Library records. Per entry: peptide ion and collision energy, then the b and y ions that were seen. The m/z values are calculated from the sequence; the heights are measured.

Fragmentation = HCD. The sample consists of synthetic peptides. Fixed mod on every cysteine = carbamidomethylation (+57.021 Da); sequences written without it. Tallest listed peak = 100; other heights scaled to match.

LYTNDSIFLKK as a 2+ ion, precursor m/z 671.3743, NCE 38
1065.594, 100 [y9]
535.360, 97 [y4]
275.208, 90 [y2]
147.113, 75 [y1]
277.155, 67 [b2]
388.292, 65 [y3]
735.476, 55 [y6]
964.546, 50 [y8]
850.503, 43 [y7]
648.444, 20 [y5]
1228.657, 15 [y10]
378.202, 11 [b3]

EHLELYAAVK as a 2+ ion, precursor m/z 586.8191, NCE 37
267.109, 100 [b2]
147.113, 59 [y1]
380.193, 38 [b3]
906.529, 34 [y8]
246.181, 30 [y2]
793.445, 29 [y7]
317.218, 23 [y3]
856.420, 22 [b7]
522.298, 19 [y9++]
388.255, 18 [y4]
622.320, 17 [b5]
551.319, 16 [y5]
664.403, 16 [y6]
509.235, 14 [b4]
785.383, 14 [b6]
927.457, 7 [b8]

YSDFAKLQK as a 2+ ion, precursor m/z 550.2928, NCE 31
936.515, 100 [y8]
849.483, 95 [y7]
468.761, 65 [y8++]
734.456, 55 [y6]
587.388, 52 [y5]
251.103, 40 [b2]
147.113, 37 [y1]
516.350, 31 [y4]
366.130, 30 [b3]
388.255, 28 [y3]
425.245, 26 [y7++]
367.732, 20 [y6++]
825.414, 20 [b7]
953.473, 15 [b8]
275.171, 12 [y2]
584.235, 7 [b5]
513.198, 6 [b4]
712.330, 3 [b6]

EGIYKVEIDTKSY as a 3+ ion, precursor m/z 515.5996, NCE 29
613.283, 100 [y5]
541.790, 68 [y9++]
623.322, 65 [y10++]
498.256, 61 [y4]
269.113, 34 [y2]
397.208, 33 [y3]
726.367, 32 [y6]
182.081, 26 [y1]
363.687, 16 [y6++]
187.071, 15 [b2]
855.409, 14 [y7]
954.478, 14 [y8]
708.374, 12 [y12++]
307.145, 10 [y5++]
679.864, 8 [y11++]
300.155, 5 [b3]
819.425, 5 [b7]
249.632, 3 [y4++]
524.271, 3 [b9++]
690.382, 3 [b6]
477.743, 2 [y8++]
1082.573, 2 [y9]
463.219, 1 [b4]

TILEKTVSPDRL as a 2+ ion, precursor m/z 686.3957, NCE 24
686.383, 100 [y6]
579.330, 2 [y10++]
587.315, 2 [y5]
787.431, 2 [y7]

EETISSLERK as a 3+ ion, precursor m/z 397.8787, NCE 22
360.206, 100 [y6++]
467.272, 73 [y8++]
416.748, 32 [y7++]
719.405, 14 [y6]
316.690, 9 [y5++]
531.793, 5 [y9++]
432.257, 4 [y3]
545.341, 4 [y4]
632.373, 4 [y5]
303.214, 3 [y2]
259.092, 2 [b2]
273.174, 2 [y4++]
147.113, 1 [y1]
152.111, 1 [y2++]

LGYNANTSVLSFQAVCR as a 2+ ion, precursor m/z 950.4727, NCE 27
980.498, 100 [y8]
867.414, 79 [y7]
1166.599, 74 [y10]
1381.689, 59 [y12]
1267.646, 55 [y11]
633.314, 39 [y5]
1079.567, 38 [y9]
505.255, 33 [y4]
780.382, 27 [y6]
335.150, 26 [y2]
1452.726, 26 [y13]
175.119, 14 [y1]
519.256, 12 [b5]
1566.769, 12 [y14]
334.176, 9 [b3]
448.219, 9 [b4]
1033.531, 9 [b10]

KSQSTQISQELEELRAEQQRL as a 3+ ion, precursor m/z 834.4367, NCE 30
864.947, 100 [y14++]
1187.104, 81 [y20++]
1079.559, 69 [y18++]
921.489, 56 [y15++]
1036.043, 50 [y17++]
985.519, 44 [y16++]
1143.588, 31 [y19++]
507.296, 19 [y8++]
216.134, 12 [b2]
344.193, 12 [b3]
544.320, 12 [y4]
571.817, 12 [y9++]
692.881, 12 [y11++]
757.402, 12 [y12++]
773.415, 12 [b7]
821.431, 12 [y13++]
979.495, 12 [b17++]
431.225, 6 [b4]
636.339, 6 [y10++]
660.331, 6 [b6]
744.400, 6 [y6]

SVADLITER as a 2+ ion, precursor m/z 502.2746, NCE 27
817.441, 100 [y7]
187.108, 40 [b2]
746.404, 24 [y6]
518.293, 22 [y4]
631.377, 19 [y5]
405.209, 15 [y3]
258.145, 6 [b3]
373.172, 6 [b4]
175.119, 3 [y1]
486.256, 3 [b5]
304.162, 2 [y2]
316.192, 1 [y5++]

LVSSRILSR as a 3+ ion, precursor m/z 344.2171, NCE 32
409.746, 100 [y7++]
459.280, 62 [y8++]
175.119, 31 [y1]
488.319, 14 [y4]
375.235, 11 [y3]
262.151, 8 [y2]
272.166, 5 [b5++]
366.230, 4 [y6++]
213.160, 3 [b2]
656.409, 1 [b6]

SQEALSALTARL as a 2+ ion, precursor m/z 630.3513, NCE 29
731.441, 100 [y7]
216.098, 94 [b2]
1044.605, 58 [y10]
844.525, 47 [y8]
345.140, 43 [b3]
915.562, 41 [y9]
416.178, 37 [b4]
644.409, 32 [y6]
460.288, 27 [y4]
573.372, 27 [y5]
529.262, 10 [b5]
359.240, 9 [y3]
288.203, 5 [y2]
616.294, 3 [b6]
564.804, 2 [b11++]
687.331, 2 [b7]
800.415, 1 [b8]

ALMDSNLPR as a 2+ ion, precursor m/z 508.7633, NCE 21
832.398, 100 [y7]
185.128, 46 [b2]
416.703, 44 [y7++]
701.358, 42 [y6]
272.172, 18 [y2]
586.331, 13 [y5]
473.245, 10 [y8++]
316.169, 6 [b3]
431.196, 5 [b4]
745.355, 5 [b7]
175.119, 4 [y1]
385.256, 4 [y3]
499.299, 4 [y4]
518.228, 1 [b5]
632.271, 1 [b6]

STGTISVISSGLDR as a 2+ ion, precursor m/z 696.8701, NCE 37
933.500, 100 [y9]
747.400, 59 [y7]
634.315, 42 [y6]
175.119, 32 [y1]
846.468, 29 [y8]
189.087, 23 [b2]
1046.584, 23 [y10]
347.156, 15 [b4]
547.283, 14 [y5]
1204.653, 10 [y12]
460.251, 7 [y4]
246.108, 4 [b3]
290.146, 3 [y2]
1147.632, 3 [y11]
403.230, 1 [y3]